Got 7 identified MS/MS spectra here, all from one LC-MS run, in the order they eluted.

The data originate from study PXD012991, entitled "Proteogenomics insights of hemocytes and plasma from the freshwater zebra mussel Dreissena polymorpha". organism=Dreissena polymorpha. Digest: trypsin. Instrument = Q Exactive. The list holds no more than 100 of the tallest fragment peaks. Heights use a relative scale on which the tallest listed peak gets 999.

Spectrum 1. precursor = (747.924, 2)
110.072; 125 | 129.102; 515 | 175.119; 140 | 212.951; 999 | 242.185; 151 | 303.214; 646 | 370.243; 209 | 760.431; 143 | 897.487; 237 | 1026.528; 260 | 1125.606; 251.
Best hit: LKQVEHTLNEKR (0.99)
Bonds covered: 7 of 11
Fragment annotation:
| m/z | ion |
|---|---|
| 110.072 | immonium H |
| 175.119 | y1 |
| 242.185 | b2 |
| 303.214 | y2 |
| 370.243 | b3 |
| 760.431 | y6 |
| 897.487 | y7 |
| 1026.528 | y8 |
| 1125.606 | y9 |

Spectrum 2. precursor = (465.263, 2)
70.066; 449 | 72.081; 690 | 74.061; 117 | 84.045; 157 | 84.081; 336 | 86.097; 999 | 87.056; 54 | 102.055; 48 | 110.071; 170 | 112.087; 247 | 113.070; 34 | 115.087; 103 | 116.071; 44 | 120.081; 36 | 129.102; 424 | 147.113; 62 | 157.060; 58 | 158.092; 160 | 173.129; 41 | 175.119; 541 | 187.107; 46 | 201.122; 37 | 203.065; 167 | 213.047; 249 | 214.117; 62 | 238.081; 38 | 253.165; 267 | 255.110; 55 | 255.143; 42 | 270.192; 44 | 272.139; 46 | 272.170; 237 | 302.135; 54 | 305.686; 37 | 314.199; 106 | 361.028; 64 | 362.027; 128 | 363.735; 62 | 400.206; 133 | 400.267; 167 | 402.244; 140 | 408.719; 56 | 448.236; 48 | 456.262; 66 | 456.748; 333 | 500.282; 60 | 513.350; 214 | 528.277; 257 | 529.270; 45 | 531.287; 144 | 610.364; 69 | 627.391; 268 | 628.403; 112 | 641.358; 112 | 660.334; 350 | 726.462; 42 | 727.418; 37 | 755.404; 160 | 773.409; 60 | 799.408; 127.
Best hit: LREELNR (0.99)
Bonds covered: 6 of 6
Fragment annotation:
| m/z | ion |
|---|---|
| 84.045 | immonium E-H2O |
| 86.097 | immonium L/I |
| 87.056 | immonium N |
| 102.055 | immonium E |
| 112.087 | immonium R-NH3 |
| 158.092 | y1-NH3 |
| 175.119 | y1 |
| 253.165 | b2-NH3 |
| 270.192 | b2 |
| 400.206 | y6-NH3^2 |
| 402.244 | y3 |
| 408.719 | y6^2 |
| 456.748 | precursor-NH3^2 |
| 500.282 | a4 |
| 528.277 | b4 |
| 531.287 | y4 |
| 641.358 | b5 |
| 660.334 | y5 |
| 755.404 | b6 |
| 799.408 | y6-NH3 |

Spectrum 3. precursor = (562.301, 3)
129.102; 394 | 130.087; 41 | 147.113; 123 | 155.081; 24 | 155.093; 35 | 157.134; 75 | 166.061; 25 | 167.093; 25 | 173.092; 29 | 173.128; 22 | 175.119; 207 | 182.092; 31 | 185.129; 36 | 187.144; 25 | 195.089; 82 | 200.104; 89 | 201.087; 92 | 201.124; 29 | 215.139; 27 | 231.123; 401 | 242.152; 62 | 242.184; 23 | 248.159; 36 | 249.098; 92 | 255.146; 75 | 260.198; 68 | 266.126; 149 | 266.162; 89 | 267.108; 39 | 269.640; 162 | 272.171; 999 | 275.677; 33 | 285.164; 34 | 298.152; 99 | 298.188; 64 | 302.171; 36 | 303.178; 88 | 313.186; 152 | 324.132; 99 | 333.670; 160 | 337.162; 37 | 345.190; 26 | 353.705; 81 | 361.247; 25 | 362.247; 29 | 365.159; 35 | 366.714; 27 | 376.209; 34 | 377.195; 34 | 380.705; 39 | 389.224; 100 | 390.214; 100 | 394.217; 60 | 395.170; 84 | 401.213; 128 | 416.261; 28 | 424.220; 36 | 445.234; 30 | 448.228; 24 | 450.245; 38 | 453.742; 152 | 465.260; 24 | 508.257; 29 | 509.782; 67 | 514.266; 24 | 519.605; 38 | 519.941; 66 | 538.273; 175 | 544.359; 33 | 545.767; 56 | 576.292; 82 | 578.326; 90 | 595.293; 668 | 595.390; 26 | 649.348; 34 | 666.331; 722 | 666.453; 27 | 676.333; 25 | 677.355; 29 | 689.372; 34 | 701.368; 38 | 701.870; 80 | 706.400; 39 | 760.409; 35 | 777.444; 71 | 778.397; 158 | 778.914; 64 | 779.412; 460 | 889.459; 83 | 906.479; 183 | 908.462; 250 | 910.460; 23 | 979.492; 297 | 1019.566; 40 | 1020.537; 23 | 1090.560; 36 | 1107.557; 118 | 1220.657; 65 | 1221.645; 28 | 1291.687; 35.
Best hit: KHQALQAELAGHEPR (0.99)
Bonds covered: 14 of 14
Fragment annotation:
| m/z | ion |
|---|---|
| 157.134 | internal AL-CO |
| 167.093 | internal GH-CO |
| 173.092 | internal AE-CO |
| 175.119 | y1 |
| 185.129 | internal AL |
| 195.089 | internal GH |
| 200.104 | internal QA |
| 201.087 | internal AE |
| 242.152 | internal LQ |
| 249.098 | internal HE-H2O |
| 255.146 | y2-NH3 |
| 266.126 | internal HQ |
| 266.162 | b2 |
| 267.108 | internal HE |
| 269.640 | y4^2 |
| 272.171 | y2 |
| 298.152 | y5^2 |
| 313.186 | internal QAL |
| 324.132 | internal GHE |
| 333.670 | y6^2 |
| 337.162 | internal HQA |
| 345.190 | b6-NH3^2 |
| 353.705 | b6^2 |
| 376.209 | b3-H2O |
| 377.195 | b3-NH3 |
| 380.705 | b7-NH3^2 |
| 389.224 | b7^2 |
| 390.214 | y7^2 |
| 394.217 | b3 |
| 395.170 | internal AGHE |
| 401.213 | y3 |
| 445.234 | b8-NH3^2 |
| 448.228 | b4-NH3 |
| 450.245 | internal HQAL |
| 453.742 | b8^2 |
| 465.260 | b4 |
| 519.605 | y14^3 |
| 519.941 | y14^3+i |
| 538.273 | y4 |
| 545.767 | y10-NH3^2 |
| 595.293 | y5 |
| 666.331 | y6 |
| 689.372 | b6-NH3 |
| 701.368 | y13-H2O^2 |
| 701.870 | y13-NH3^2 |
| 706.400 | b6 |
| 760.409 | b7-NH3 |
| 777.444 | b7 |
| 778.914 | y14^2 |
| 779.412 | y7 |
| 889.459 | b8-NH3 |
| 906.479 | b8 |
| 908.462 | y8 |
| 979.492 | y9 |
| 1019.566 | b9 |
| 1107.557 | y10 |
| 1220.657 | y11 |
| 1291.687 | y12 |

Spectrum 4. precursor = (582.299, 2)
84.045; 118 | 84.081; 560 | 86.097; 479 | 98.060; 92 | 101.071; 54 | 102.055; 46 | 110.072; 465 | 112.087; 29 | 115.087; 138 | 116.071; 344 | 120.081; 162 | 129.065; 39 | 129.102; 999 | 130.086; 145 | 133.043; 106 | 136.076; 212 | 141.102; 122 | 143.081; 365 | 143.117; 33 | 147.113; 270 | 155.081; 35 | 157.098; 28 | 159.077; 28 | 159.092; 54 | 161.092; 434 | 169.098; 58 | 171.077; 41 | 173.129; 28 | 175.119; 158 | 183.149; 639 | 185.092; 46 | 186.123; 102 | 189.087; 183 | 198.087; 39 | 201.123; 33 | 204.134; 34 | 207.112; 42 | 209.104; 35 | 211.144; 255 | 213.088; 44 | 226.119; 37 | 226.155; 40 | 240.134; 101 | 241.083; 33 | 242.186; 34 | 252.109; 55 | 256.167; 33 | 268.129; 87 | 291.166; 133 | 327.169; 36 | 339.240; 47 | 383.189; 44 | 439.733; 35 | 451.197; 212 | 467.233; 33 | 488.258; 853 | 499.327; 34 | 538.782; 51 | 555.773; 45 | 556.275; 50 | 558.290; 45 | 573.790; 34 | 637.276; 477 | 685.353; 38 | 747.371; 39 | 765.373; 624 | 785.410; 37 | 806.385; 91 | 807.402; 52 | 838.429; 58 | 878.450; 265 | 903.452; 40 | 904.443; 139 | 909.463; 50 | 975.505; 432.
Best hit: STPIKWC(cam)SGK (0.99)
Bonds covered: 9 of 9
Fragment annotation:
| m/z | ion |
|---|---|
| 84.081 | immonium K-NH3 |
| 86.097 | immonium L/I |
| 129.102 | y1-H2O |
| 130.086 | y1-NH3 |
| 133.043 | immonium C(cam) |
| 147.113 | y1 |
| 159.092 | immonium W |
| 161.092 | a2 |
| 171.077 | b2-H2O |
| 183.149 | internal PI-CO |
| 186.123 | y2-H2O |
| 189.087 | b2 |
| 204.134 | y2 |
| 211.144 | internal PI |
| 242.186 | internal IK |
| 268.129 | b3-H2O |
| 291.166 | y3 |
| 339.240 | internal PIK |
| 383.189 | y6^2 |
| 439.733 | y7^2 |
| 451.197 | y4 |
| 488.258 | y8^2 |
| 538.782 | y9^2 |
| 573.790 | precursor-NH3^2 |
| 637.276 | y5 |
| 685.353 | internal PIKWC(cam) |
| 765.373 | y6 |
| 878.450 | y7 |
| 975.505 | y8 |

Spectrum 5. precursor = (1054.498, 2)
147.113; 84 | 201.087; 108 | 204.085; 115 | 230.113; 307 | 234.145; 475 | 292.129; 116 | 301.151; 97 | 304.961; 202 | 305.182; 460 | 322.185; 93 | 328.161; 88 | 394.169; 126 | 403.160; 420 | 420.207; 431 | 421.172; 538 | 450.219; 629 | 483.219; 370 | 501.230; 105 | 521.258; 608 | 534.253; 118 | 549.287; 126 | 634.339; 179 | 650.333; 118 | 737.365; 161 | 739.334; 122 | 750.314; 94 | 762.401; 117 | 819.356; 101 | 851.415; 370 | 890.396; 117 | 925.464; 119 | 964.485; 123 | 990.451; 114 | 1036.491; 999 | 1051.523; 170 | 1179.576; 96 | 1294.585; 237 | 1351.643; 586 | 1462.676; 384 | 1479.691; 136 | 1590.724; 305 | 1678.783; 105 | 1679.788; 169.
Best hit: EATQAQQGDQSLNSTVSESK (0.90)
Bonds covered: 15 of 19
Fragment annotation:
| m/z | ion |
|---|---|
| 147.113 | y1 |
| 201.087 | b2 |
| 230.113 | internal TQ |
| 234.145 | y2 |
| 301.151 | internal ATQ |
| 328.161 | internal QAQ |
| 450.219 | y4 |
| 483.219 | b5-H2O |
| 501.230 | b5 |
| 549.287 | y5 |
| 650.333 | y6 |
| 737.365 | y7 |
| 739.334 | b7-H2O |
| 851.415 | y8 |
| 964.485 | y9 |
| 1051.523 | y10 |
| 1179.576 | y11 |
| 1351.643 | y13 |
| 1462.676 | y14-NH3 |
| 1479.691 | y14 |
| 1590.724 | y15-NH3 |
| 1678.783 | y16 |
| 1679.788 | y16+i |

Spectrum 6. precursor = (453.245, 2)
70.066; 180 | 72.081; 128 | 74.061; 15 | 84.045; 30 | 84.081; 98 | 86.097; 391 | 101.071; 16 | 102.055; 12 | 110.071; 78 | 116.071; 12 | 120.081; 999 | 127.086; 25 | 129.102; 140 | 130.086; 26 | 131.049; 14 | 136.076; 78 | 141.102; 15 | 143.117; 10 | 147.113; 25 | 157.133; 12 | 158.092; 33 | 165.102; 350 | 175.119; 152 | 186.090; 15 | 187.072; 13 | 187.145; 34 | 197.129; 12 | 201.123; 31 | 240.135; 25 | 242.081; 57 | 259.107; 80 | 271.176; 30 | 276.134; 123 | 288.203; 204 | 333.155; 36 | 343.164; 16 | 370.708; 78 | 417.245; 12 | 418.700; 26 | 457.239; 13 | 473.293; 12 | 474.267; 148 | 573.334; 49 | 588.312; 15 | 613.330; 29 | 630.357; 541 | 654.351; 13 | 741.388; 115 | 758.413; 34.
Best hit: FQGVGEIR (0.99)
Bonds covered: 7 of 7
Fragment annotation:
| m/z | ion |
|---|---|
| 72.081 | immonium V |
| 84.045 | immonium E-H2O |
| 86.097 | immonium L/I |
| 101.071 | immonium Q |
| 102.055 | immonium E |
| 120.081 | immonium F |
| 158.092 | y1-NH3 |
| 175.119 | y1 |
| 187.072 | internal GE |
| 259.107 | b2-NH3 |
| 271.176 | y2-NH3 |
| 276.134 | b2 |
| 288.203 | y2 |
| 333.155 | b3 |
| 370.708 | y7-H2O^2 |
| 417.245 | y3 |
| 457.239 | y4-NH3 |
| 474.267 | y4 |
| 573.334 | y5 |
| 613.330 | y6-NH3 |
| 630.357 | y6 |
| 741.388 | y7-NH3 |
| 758.413 | y7 |

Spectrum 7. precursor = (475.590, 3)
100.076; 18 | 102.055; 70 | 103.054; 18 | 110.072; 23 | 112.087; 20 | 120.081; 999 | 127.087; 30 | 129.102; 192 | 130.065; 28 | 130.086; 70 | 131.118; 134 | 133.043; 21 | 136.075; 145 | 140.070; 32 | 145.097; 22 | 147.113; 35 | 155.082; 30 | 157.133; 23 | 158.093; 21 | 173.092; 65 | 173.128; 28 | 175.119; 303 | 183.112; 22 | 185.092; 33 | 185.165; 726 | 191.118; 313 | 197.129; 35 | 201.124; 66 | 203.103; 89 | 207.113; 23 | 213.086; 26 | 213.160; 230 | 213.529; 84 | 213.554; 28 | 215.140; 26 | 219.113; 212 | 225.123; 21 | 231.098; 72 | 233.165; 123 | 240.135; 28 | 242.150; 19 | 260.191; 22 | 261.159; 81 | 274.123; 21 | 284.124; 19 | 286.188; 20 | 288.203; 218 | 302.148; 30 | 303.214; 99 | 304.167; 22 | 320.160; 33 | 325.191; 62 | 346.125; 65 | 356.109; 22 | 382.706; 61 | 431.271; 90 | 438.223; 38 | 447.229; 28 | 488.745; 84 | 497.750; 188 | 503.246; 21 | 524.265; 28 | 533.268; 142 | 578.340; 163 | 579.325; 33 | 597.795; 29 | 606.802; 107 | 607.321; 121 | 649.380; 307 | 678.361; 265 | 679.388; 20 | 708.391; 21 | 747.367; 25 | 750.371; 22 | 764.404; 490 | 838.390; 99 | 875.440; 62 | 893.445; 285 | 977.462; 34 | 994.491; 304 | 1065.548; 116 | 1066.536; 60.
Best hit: VLFATEDAFQKR (0.99)
Bonds covered: 10 of 11
Fragment annotation:
| m/z | ion |
|---|---|
| 102.055 | immonium E |
| 112.087 | immonium R-NH3 |
| 120.081 | immonium F |
| 145.097 | internal AT-CO |
| 155.082 | internal AT-H2O |
| 158.093 | y1-NH3 |
| 173.092 | internal AT |
| 175.119 | y1 |
| 185.165 | a2 |
| 191.118 | internal FA-CO |
| 203.103 | internal TE-CO |
| 213.086 | internal TE-H2O |
| 213.160 | b2 |
| 219.113 | internal FA |
| 231.098 | internal TE |
| 233.165 | internal LF-CO |
| 261.159 | internal LF |
| 286.188 | y2-NH3 |
| 302.148 | internal FAT-H2O |
| 303.214 | y2 |
| 320.160 | internal FAT |
| 325.191 | y5^2 |
| 346.125 | internal TED |
| 382.706 | y6^2 |
| 431.271 | b4 |
| 438.223 | y7-H2O^2 |
| 447.229 | y7^2 |
| 488.745 | y8-H2O^2 |
| 497.750 | y8^2 |
| 524.265 | y9-H2O^2 |
| 533.268 | y9^2 |
| 578.340 | y4 |
| 597.795 | y10-H2O^2 |
| 606.802 | y10^2 |
| 649.380 | y5 |
| 747.367 | y6-NH3 |
| 764.404 | y6 |
| 875.440 | y7-H2O |
| 893.445 | y7 |
| 977.462 | y8-NH3 |
| 994.491 | b9 |
| 1065.548 | y9 |